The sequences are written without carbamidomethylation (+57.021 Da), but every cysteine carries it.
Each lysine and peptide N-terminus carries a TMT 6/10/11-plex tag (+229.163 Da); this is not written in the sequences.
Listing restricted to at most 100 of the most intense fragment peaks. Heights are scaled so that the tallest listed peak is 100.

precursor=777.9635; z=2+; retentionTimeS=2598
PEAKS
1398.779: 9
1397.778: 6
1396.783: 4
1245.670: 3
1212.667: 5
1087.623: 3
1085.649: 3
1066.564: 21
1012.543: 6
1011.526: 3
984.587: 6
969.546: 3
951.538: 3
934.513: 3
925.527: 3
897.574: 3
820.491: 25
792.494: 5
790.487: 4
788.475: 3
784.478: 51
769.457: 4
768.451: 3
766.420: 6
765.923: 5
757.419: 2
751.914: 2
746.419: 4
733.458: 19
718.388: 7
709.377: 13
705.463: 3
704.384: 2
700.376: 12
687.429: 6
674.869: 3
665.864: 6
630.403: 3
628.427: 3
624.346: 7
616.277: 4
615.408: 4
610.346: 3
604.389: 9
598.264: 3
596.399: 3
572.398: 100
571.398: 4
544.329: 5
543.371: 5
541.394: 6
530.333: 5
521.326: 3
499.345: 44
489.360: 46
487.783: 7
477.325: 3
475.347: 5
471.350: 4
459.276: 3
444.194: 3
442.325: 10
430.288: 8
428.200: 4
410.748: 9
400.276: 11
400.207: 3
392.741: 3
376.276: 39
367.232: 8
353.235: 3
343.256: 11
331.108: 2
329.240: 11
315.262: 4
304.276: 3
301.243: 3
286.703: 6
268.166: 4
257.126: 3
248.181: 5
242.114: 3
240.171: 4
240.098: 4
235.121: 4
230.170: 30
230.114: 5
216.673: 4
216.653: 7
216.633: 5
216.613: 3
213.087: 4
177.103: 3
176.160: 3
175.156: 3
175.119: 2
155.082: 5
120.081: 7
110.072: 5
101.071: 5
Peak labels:
376.276,y1+
489.360,y2+
604.389,y3+
925.527,y6+
1212.667,y9+
343.256,b1+
430.288,b2+
543.371,b3+
630.403,b4+
687.429,b5+
788.475,b6+
951.538,b7+
1066.564,b8+
471.350,y2-H2O+
315.262,a1+
769.457,parent-NH3++
230.170,intact tag
Likeliest peptide: LSISGTYN(deam)LK (99%)
PTMs: deamidation on N8; Chemical formula: C65[13C]8H121N13[15N]2O21; Precursor error: +3.5 ppm; Bond coverage: 9 of 9; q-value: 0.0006; Protein match: Alpha-1-antiproteinase (Serpina1, P17475); Protein positions: 309-318; Order not shown by the fragments: none

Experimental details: The sample comes from Rattus norvegicus. Protease for the digest: trypsin. These are HCD spectra acquired on Q Exactive HF.